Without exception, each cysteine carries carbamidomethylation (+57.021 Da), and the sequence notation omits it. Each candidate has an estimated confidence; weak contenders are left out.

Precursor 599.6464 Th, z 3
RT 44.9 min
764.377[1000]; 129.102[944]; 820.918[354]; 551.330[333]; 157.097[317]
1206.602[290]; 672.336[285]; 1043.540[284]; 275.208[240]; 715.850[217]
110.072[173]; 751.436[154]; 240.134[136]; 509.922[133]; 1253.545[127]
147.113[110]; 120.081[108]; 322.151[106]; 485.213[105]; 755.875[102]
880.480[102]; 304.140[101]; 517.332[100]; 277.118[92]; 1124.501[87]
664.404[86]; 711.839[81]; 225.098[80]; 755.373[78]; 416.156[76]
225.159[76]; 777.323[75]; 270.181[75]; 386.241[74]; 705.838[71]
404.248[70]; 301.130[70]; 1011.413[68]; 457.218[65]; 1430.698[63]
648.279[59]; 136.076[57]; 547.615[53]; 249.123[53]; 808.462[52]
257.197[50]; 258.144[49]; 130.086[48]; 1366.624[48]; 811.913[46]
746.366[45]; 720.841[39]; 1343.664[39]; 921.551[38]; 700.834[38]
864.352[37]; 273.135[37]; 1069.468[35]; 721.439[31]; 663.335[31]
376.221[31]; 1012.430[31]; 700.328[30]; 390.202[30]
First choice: GVLPSHYYESFLEKK
P(correct): 0.99
Lower-ranked matches: -
Formula: C85H125N19O24
Precursor mass error: +1.6 ppm
Intensity explained: 81%
Bonds covered: 13 of 14
Protein: Signal-transducing adaptor protein 2 (STAP2, Q9UGK3)
Position in protein: 15-29
Precursor neutral mass: 1795.917 Da
Matched peaks: y1 (147.113), y2 (275.208), y3 (404.248), y4 (517.332), y5 (664.404), y6 (751.436), y6²⁺ (376.221), y7 (880.480), y8 (1043.540), y9 (1206.602), y10 (1343.664), y10²⁺ (672.336), y11 (1430.698), y11²⁺ (715.850), y12²⁺ (764.377), y12³⁺ (509.922), y13²⁺ (820.918), y13³⁺ (547.615), b2 (157.097), b3 (270.181), y1-NH3 (130.086), y2-H2O (257.197), y3-H2O (386.241), y10-H2O²⁺ (663.335), y12-H2O²⁺ (755.373), y13-H2O²⁺ (811.913), a2 (129.102), int(SH) (225.098), int(EK-H2O) (240.134), int(EK) (258.144), int(HY-CO) (273.135), int(HY) (301.130), int(PSH-H2O) (304.140), int(PSH) (322.151), int(FLE) (390.202), int(PSHY) (485.213), int(PSHYY) (648.279), int(PSHYYE) (777.323), immonium H (110.072), immonium F (120.081), immonium Y (136.076), y12-H2O²⁺ M+1 (755.875)

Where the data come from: Source organism: Homo sapiens. Protein digestion was performed with trypsin. Note that fragmentation was by HCD.